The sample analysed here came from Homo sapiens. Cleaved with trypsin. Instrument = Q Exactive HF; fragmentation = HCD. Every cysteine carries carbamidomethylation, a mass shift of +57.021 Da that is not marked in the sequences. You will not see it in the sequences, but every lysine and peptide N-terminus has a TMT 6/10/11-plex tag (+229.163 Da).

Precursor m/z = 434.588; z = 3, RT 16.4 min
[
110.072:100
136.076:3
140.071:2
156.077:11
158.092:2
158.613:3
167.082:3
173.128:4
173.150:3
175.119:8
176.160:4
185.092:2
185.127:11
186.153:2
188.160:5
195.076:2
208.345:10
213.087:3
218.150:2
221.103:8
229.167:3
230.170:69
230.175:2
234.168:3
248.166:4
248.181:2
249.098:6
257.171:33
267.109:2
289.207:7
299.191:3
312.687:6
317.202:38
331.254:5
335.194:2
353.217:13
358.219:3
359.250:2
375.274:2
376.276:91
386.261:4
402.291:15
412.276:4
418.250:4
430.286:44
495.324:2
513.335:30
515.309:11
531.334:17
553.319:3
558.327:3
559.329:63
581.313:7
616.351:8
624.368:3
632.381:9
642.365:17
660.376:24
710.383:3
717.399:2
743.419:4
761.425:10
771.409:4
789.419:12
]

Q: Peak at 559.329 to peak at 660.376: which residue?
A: The gap is 101.047, which matches threonine (T), residue mass 101.048.

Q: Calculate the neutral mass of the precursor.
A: Mass (neutral) 1300.742 Da, computed as (m/z − 1.00728) × 3.

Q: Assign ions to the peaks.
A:
376.276	y1
513.335	y2
257.171	y2++
743.419	y4
317.202	b1
430.286	b2
559.329	b3
660.376	b4
789.419	b5
359.250	y1-NH3
495.324	y2-H2O
624.368	y3-H2O
312.687	y3-H2O++
412.276	b2-H2O
771.409	b5-H2O
289.207	a1
402.291	a2
531.334	a3
632.381	a4
761.425	a5
249.098	int EH-H2O
267.109	int EH
110.072	Imm-H
230.170	cleaved tag

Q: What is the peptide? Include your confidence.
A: SLETEHK 99%

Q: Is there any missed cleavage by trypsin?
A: There are none.

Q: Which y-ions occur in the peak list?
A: y1, y2 and y4.